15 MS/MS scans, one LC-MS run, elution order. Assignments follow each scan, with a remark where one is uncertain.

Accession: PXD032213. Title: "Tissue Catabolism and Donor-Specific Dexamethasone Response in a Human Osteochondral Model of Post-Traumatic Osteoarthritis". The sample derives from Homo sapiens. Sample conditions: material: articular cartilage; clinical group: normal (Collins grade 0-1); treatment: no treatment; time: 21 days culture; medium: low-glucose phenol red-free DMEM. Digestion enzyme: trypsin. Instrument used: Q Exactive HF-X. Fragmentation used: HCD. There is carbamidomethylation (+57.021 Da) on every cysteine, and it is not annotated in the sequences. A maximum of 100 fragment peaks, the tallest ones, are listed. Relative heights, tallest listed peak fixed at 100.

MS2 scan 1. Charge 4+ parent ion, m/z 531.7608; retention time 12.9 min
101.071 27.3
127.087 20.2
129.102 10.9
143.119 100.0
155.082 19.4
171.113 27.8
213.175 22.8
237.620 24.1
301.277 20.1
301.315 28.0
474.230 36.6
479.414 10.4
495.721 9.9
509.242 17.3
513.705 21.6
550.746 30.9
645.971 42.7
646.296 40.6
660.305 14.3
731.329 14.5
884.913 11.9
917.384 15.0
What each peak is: a2 = 143.119; y4 = 474.230; b2 = 171.113; immonium Q = 101.071; y4(2+) = 237.620; int. GP-CO = 127.087; int. GP = 155.082; y9 = 917.384; y7 = 731.329; y6 = 660.305; y17(2+) = 884.913
Hits:
1) GIQGPQGP[Oxidation]RGDKGEAGEP[Oxidation]GER, less likely
2) GIQGP[Oxidation]QGPRGDKGEAGEP[Oxidation]GER, less likely
Too few site-determining ions to place the modification firmly.

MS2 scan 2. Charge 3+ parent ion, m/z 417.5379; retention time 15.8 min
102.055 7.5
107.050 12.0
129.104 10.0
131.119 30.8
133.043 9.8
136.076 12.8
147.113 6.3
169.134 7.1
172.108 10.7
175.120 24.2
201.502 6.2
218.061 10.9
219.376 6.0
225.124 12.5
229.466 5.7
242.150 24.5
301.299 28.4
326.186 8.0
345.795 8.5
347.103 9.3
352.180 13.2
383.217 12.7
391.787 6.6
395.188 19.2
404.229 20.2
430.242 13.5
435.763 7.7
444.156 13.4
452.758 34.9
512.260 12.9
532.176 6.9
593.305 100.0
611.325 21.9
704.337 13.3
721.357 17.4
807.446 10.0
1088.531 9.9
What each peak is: y8(2+) = 452.758; y1 = 175.120; y5 = 611.325; y7(2+) = 404.229; b4 = 444.156; y4 = 512.260; y3 = 383.217; b2 = 218.061; y7 = 807.446; a1 = 133.043; b3 = 347.103; immonium E = 102.055
Hits:
1) CGEPPVVEHAR, almost certain
Explained intensity: 32% | Protein match: Aggrecan core protein (ACAN, P16112) | Cleavage: one end was not made by the enzyme

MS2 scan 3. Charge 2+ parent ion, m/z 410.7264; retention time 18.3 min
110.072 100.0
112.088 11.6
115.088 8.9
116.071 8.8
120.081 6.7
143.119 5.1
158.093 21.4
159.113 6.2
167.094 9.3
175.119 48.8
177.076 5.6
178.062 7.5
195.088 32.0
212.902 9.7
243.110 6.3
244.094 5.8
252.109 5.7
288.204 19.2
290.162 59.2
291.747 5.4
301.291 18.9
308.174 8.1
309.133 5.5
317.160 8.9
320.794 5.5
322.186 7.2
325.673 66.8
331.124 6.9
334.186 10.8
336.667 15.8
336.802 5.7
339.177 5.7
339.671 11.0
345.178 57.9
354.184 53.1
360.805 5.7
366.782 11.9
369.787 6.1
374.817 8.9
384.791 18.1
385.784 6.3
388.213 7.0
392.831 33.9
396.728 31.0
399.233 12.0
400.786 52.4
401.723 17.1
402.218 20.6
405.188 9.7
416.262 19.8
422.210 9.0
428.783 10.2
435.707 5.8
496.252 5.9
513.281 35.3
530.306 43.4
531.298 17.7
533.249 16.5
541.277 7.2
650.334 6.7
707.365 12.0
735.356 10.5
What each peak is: immonium H = 110.072; b3-H2O = 290.162; y1 = 175.119; y4 = 513.281; y1-NH3 = 158.093; prec-NH3(2+) = 402.218; y3 = 416.262; y2 = 288.204; prec-H2O(2+) = 401.723; b5 = 533.249; y3-NH3 = 399.233; immonium R-NH3 = 112.088; b4 = 405.188; b3 = 308.174; y4-NH3 = 496.252
Hits:
1) HVAN[Ammonia-loss]QLR, about even

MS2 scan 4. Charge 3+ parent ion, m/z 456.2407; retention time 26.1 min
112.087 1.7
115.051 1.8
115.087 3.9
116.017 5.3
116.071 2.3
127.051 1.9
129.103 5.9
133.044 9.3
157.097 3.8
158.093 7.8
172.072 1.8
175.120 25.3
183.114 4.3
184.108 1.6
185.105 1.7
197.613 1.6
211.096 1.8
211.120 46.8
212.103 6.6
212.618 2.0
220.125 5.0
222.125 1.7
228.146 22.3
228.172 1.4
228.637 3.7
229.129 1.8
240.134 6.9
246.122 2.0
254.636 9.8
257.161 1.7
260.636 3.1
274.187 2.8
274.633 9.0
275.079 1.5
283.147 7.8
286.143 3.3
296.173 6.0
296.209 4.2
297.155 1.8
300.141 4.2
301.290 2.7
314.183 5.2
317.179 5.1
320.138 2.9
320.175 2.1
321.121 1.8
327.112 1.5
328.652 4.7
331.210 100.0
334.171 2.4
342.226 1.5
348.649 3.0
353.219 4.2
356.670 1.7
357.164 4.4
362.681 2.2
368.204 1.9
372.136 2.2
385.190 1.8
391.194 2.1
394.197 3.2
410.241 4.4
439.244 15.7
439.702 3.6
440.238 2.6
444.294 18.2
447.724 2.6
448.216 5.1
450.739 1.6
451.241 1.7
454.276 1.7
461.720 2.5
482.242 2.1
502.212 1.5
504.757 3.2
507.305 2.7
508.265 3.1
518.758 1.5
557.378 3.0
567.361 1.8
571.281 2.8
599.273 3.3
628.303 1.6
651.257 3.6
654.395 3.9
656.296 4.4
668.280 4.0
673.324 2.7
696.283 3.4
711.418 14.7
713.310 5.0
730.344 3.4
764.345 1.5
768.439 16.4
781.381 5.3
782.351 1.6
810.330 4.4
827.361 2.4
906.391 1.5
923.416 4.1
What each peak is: y3 = 331.210; b2-NH3 = 211.120; y1 = 175.120; b2 = 228.146; y4 = 444.294; y8 = 768.439; b4 = 439.244; y7 = 711.418; immonium C(cam) = 133.044; y1-NH3 = 158.093; int. PN = 212.103; int. GV-CO = 129.103; y3-NH3 = 314.183; b7 = 713.310; b4(2+) = 220.125; b6(2+) = 328.652; b8 = 810.330; b6 = 656.296; b7(2+) = 357.164; b5(2+) = 300.141; b9 = 923.416; y6 = 654.395; int. GV = 157.097; b7-NH3 = 696.283; b5 = 599.273; y5 = 557.378; b7-NH3(2+) = 348.649; b6-NH3(2+) = 320.138; y2 = 274.187; a5 = 571.281; int. PNC = 372.136; int. RPN = 368.204; int. GG = 115.051; immonium R-NH3 = 112.087; y2-NH3 = 257.161; a6 = 628.303; int. PN-CO = 184.108; int. NC = 275.079; b9-NH3 = 906.391; b10(2+) = 518.758
Hits:
1) ARPNCGGN[Ammonia-loss]LLGVR, more likely than not

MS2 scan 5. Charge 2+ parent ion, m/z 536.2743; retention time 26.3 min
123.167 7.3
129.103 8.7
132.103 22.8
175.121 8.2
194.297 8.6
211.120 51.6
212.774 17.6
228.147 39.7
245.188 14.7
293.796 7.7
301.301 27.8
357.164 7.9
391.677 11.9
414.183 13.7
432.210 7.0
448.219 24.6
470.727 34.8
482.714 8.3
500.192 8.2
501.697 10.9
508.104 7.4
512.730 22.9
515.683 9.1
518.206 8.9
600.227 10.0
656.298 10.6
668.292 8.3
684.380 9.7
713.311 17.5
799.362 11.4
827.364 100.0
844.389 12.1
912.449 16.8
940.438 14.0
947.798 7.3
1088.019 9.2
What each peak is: b8 = 827.364; b2-NH3 = 211.120; b2 = 228.147; b9(2+) = 470.727; y1 = 132.103; b7 = 713.311; a9 = 912.449; y2 = 245.188; b9 = 940.438; b8(2+) = 414.183; y8 = 844.389; a8 = 799.362; b6 = 656.298; b7(2+) = 357.164
Hits:
1) ARPNCGGNLL, almost certain
Explained intensity: 60% | Protein match: Aggrecan core protein (ACAN, P16112) | Cleavage: one end was not made by the enzyme

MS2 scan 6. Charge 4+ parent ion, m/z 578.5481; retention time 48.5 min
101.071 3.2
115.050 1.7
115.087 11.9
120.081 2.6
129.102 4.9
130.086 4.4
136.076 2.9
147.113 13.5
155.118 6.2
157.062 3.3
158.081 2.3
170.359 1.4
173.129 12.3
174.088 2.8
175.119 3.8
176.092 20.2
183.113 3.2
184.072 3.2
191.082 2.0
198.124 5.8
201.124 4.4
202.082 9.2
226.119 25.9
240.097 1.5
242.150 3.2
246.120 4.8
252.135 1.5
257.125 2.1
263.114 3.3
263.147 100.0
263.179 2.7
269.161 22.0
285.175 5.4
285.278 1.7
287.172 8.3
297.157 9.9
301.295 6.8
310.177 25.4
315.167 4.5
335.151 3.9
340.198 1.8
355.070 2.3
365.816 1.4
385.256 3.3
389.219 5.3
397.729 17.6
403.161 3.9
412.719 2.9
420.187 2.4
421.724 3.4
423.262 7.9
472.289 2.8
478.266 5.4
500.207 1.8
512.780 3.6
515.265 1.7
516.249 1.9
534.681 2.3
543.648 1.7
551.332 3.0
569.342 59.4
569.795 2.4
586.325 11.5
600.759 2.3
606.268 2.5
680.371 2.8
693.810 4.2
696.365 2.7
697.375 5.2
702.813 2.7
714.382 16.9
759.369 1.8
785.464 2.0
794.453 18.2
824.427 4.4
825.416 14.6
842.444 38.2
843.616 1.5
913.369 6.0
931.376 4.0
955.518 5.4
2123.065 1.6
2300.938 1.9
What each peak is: b7 = 842.444; y2 = 310.177; b7-NH3 = 825.416; y1 = 147.113; b8 = 955.518; y1-H2O = 129.102; b7-H2O = 824.427; y1-NH3 = 130.086; immonium Q = 101.071; immonium Y = 136.076; b4 = 516.249; y19 = 2123.065
Hits:
1) WLDTQVVLAMPYDTPVP[Oxidation]GYK as its M+2 isotope, more likely than not

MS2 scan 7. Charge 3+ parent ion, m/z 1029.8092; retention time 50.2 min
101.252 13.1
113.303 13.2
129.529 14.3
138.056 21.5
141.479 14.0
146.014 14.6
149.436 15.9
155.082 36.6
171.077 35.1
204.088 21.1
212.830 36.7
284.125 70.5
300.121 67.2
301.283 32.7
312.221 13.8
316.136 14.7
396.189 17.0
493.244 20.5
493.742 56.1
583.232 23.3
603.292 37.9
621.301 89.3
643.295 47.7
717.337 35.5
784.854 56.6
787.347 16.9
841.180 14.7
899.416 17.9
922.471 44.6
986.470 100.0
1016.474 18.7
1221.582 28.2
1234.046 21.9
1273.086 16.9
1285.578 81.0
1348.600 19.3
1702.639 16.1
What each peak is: y10 = 986.470; b8 = 621.301; y13 = 1285.578; int. PGE = 284.125; int. GEP[Oxidation] = 300.121; y16(2+) = 784.854; y10(2+) = 493.742; y13(2+) = 643.295; y10-CH4SO = 922.471; b8-H2O = 603.292; b2 = 155.082; y7 = 717.337; int. P[Oxidation]G = 171.077; y13-CH4SO = 1221.582; int. PGEP[Oxidation]GE = 583.232; y25(2+) = 1234.046; b6 = 493.244; b12 = 1016.474; int. P[Oxidation]GPQ = 396.189
Hits:
1) GPP[Oxidation]GPAGAP[Oxidation]GPQGFQGNPGEP[Oxidation]GEP[Oxidation]GVSGPM[Oxidation]GPR, less likely

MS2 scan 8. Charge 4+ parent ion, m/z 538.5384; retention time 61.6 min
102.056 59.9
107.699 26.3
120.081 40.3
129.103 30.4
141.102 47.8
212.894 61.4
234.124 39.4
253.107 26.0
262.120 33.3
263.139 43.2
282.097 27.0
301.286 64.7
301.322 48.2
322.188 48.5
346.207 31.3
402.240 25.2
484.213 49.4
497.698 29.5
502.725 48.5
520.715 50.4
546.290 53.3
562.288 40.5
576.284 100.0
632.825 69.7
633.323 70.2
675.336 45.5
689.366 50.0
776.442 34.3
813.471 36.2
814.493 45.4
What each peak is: b11(2+) = 576.284; b12(2+) iso1 = 633.323; b12(2+) = 632.825; immonium E = 102.056; y5 = 546.290; b13(2+) = 689.366; b3 = 322.188; y6 = 675.336; y3 = 346.207; y1-H2O = 129.103
Hits:
1) AIHIQAEN[Ammonia-loss]GPHLLVEAEQAK, less likely
2) AIHIQ[Ammonia-loss]AENGPHLLVEAEQAK, less likely
Too few site-determining ions to place the modification firmly.

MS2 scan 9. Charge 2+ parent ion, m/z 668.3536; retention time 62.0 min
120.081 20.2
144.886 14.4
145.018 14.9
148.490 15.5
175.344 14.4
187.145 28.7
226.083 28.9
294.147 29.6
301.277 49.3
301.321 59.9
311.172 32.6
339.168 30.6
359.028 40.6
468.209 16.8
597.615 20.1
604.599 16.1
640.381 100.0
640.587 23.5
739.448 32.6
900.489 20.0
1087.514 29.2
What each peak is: y6 = 640.381; a3 = 311.172; y7 = 739.448; b3 = 339.168; b2 = 226.083; b4 = 468.209
Hits:
1) N[Ammonia-loss]QLEEVPSALPR, less likely
2) NQ[Ammonia-loss]LEEVPSALPR, less likely
Too few site-determining ions to place the modification firmly.

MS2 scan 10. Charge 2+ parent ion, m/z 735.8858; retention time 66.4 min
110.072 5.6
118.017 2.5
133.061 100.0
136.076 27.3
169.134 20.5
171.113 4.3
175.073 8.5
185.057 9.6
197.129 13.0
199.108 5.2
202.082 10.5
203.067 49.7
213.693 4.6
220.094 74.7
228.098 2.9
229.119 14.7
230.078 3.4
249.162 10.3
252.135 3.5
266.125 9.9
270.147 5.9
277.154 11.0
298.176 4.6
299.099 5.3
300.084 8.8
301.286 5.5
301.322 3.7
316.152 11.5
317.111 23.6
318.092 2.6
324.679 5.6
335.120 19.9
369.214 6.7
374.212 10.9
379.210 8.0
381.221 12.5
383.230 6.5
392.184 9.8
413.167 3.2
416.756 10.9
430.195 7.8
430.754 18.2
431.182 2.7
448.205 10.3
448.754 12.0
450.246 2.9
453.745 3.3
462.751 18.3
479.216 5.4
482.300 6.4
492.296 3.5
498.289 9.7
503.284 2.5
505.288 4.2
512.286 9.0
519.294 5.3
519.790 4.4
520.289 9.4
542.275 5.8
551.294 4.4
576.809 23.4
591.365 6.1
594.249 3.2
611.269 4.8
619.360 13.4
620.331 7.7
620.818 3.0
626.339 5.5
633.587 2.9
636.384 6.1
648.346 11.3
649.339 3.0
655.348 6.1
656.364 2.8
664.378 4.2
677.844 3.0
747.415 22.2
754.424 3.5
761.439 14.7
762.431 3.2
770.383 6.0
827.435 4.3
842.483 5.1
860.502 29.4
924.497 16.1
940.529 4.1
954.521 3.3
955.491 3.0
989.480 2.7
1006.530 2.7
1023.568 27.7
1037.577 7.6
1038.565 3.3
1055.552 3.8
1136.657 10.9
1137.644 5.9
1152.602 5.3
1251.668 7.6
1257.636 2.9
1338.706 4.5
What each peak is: y1 = 133.061; y2 = 220.094; y2-NH3 = 203.067; b8 = 860.502; b9 = 1023.568; immonium Y = 136.076; y3-H2O = 317.111; b7 = 747.415; a2 = 169.134; y3 = 335.120; b8(2+) = 430.754; int. LD = 229.119; b6 = 619.360; b2 = 197.129; int. LDS = 316.152; int. PTAIHQ = 648.346; int. LY = 277.154; b10 = 1136.657; b7(2+) = 374.212; y2-H2O = 202.082; y4 = 448.205; int. LY-CO = 249.162; int. HQ = 266.125; int. YLD = 392.184; int. PTAIH = 520.289; b9(2+) = 512.286; int. IHQ = 379.210; y4-H2O = 430.195; b11 = 1251.668; b4 = 369.214; int. PTAI = 383.230; b5 = 482.300; a6 = 591.365; int. PTA = 270.147; int. HQLY = 542.275; immonium H = 110.072; b11(2+) = 626.339; int. YLDS = 479.216; int. PT = 199.108; b8-H2O = 842.483; y5 = 611.269; b3 = 298.176; b12 = 1338.706; int. PT-CO = 171.113; int. PTA-H2O = 252.135; int. IHQL = 492.296; y5-NH3 = 594.249; y12-NH3(2+) = 677.844; int. AIHQ = 450.246; y4-NH3 = 431.182; y8 = 989.480; b9-NH3 = 1006.530; y3-NH3 = 318.092; b9-H2O(2+) = 503.284
Hits:
1) VPTAIHQLYLDSN, almost certain
Explained intensity: 71% | Protein match: Prolargin (PRELP, P51888) | Cleavage: one end was not made by the enzyme

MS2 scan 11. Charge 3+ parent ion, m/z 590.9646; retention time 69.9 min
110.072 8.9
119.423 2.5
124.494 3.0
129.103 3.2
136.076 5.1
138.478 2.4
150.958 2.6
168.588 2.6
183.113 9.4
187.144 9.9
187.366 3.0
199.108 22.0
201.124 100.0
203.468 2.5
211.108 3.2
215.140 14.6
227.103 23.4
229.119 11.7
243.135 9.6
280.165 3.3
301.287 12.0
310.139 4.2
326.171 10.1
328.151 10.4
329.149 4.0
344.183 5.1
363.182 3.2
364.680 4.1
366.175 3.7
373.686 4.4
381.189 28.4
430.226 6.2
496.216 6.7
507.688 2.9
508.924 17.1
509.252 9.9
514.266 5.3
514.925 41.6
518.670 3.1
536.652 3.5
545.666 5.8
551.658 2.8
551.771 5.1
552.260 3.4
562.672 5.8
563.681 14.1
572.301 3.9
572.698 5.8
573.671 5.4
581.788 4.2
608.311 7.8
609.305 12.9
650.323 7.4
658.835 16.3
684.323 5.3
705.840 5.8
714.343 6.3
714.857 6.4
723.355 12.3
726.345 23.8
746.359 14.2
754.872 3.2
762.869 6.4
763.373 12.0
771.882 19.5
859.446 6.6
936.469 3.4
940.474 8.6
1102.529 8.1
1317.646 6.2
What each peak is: a2 = 201.124; y13(3+) = 514.925; y3 = 381.189; y2-NH3 = 227.103; y13(2+) = 771.882; y11(2+) = 658.835; int. TL = 215.140; y6 = 746.359; y5 = 609.305; y12(2+) = 723.355; y13-NH3(2+) = 763.373; b2 = 229.119; int. PET = 328.151; b3 = 326.171; int. TL-CO = 187.144; int. EL = 243.135; immonium H = 110.072; y9 = 1102.529; y10(2+) = 608.311; y11-NH3(2+) = 650.323; y4 = 496.216; y7 = 859.446; y7(2+) = 430.226; int. PETLNE = 684.323; int. ETL = 344.183; y9(2+) = 551.771; y6(2+) = 373.686; int. PET-H2O = 310.139; b10(2+) = 581.788; y6-H2O(2+) = 364.680; int. HLD = 366.175; b2-H2O = 211.108; y1-H2O = 129.103
Hits:
1) DLPETLNELHLDHN[Ammonia-loss]K, more likely than not

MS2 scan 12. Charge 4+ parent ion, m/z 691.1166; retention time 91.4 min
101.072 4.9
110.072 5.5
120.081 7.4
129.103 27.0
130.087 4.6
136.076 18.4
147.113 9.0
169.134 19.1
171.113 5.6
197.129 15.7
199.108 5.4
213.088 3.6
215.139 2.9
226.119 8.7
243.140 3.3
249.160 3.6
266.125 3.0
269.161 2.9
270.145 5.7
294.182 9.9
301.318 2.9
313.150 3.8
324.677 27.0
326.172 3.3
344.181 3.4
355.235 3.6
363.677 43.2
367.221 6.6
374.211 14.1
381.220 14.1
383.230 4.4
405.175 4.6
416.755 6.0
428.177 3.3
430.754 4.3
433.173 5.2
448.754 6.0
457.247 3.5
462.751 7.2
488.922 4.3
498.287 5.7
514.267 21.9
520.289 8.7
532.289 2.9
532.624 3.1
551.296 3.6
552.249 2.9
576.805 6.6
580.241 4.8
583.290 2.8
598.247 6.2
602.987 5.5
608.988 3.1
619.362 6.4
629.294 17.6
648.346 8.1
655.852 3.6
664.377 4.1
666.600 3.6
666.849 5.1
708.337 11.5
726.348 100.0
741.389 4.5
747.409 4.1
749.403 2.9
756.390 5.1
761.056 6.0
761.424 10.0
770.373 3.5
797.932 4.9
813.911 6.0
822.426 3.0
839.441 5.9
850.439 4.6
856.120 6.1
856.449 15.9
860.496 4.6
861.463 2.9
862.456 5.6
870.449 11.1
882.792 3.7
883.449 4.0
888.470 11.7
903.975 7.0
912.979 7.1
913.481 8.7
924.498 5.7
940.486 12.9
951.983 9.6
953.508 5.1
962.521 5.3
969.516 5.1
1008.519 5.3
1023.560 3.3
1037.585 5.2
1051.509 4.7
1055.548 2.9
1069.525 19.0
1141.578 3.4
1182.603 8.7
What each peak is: y1-H2O = 129.103; b6(2+) = 324.677; b7(2+) = 381.220; b7 = 761.424; y1 = 147.113; b6 = 648.346; immonium H = 110.072; y13(2+) = 797.932; immonium Q = 101.072; y1-NH3 = 130.087; y7 = 860.496; y12(2+) = 741.389; y7(2+) = 430.754; y13(3+) iso1 = 532.624; y13(3+) = 532.289
Hits:
1) LKGPDHLASSCLWHLQGPKDLM[Oxidation]LK as its M+1 isotope, less likely
2) LKGPDHLASSCLWHLQGP[Oxidation]KDLMLK as its M+1 isotope, less likely
Too few site-determining ions to place the modification firmly.

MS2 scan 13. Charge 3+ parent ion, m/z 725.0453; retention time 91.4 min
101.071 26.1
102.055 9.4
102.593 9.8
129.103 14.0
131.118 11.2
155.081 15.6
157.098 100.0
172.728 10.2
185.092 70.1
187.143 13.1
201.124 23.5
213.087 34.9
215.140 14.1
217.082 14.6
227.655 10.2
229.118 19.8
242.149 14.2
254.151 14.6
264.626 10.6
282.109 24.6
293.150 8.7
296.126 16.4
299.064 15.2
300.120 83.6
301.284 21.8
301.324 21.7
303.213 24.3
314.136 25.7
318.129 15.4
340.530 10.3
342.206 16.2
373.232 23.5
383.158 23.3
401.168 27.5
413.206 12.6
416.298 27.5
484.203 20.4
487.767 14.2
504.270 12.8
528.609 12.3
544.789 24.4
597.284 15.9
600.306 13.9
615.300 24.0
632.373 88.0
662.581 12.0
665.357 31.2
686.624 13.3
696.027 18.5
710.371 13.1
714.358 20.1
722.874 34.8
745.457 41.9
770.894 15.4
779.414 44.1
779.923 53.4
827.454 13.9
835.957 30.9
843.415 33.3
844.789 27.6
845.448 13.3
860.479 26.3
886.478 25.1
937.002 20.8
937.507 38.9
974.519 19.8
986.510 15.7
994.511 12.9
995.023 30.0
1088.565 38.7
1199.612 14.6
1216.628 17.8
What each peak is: y17(2+) iso1 = 937.507; y10 = 1088.565; b8 = 843.415; immonium Q = 101.071; y10(2+) = 544.789; y17(2+) = 937.002; y9 = 974.519; b11 = 1199.612; y9(2+) = 487.767; y8 = 827.454; y18(2+) = 994.511; immonium E = 102.055
Hits:
1) ANDITSQLEINFGDLGRPGR, about even

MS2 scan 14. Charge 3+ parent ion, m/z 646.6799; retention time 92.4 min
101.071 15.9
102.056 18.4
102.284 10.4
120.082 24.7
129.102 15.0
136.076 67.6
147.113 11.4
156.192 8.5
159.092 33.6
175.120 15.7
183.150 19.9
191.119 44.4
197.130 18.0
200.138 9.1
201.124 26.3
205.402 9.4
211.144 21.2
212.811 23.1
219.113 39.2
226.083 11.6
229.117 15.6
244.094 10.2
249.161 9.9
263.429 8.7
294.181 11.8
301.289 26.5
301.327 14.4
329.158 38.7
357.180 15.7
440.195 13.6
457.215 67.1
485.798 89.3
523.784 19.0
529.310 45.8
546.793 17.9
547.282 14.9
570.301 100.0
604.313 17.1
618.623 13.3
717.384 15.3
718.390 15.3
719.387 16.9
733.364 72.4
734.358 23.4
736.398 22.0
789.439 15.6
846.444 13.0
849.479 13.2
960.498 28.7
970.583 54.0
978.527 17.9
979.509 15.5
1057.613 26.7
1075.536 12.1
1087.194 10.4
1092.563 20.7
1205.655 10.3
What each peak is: y5 = 570.301; y6 = 733.364; immonium Y = 136.076; y4 = 457.215; y3 = 329.158; y8 = 960.498; b7 = 736.398; b2 = 211.144; b10 = 1092.563; a2 = 183.150; immonium E = 102.056; int. PV = 197.130; b9 = 978.527; immonium Q = 101.071; y1 = 175.120; int. NLE = 357.180; b7-H2O = 718.390; y4-NH3 = 440.195; b8 = 849.479; y7 = 846.444; b10-NH3 = 1075.536; int. PPV = 294.181; int. EN-H2O = 226.083; b11 = 1205.655; int. EN = 244.094
Hits:
1) IPPVNTNLENLYLQGN[Ammonia-loss]R, more likely than not

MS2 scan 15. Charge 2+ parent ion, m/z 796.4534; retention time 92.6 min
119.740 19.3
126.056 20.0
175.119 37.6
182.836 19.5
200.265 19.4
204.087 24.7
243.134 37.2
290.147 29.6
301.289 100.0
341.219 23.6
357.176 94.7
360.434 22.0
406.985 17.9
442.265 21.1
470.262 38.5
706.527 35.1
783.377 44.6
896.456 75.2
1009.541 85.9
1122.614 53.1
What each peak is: b3 = 357.176; y8 = 1009.541; y7 = 896.456; y9 = 1122.614; y6 = 783.377; b4 = 470.262; y1 = 175.119; b2 = 243.134; y2 = 290.147; int. NLL = 341.219; a4 = 442.265
Hits:
1) LENLLLLDLQHN[Deamidated]R, almost certain
Explained intensity: 66% | Protein match: Prolargin (PRELP, P51888)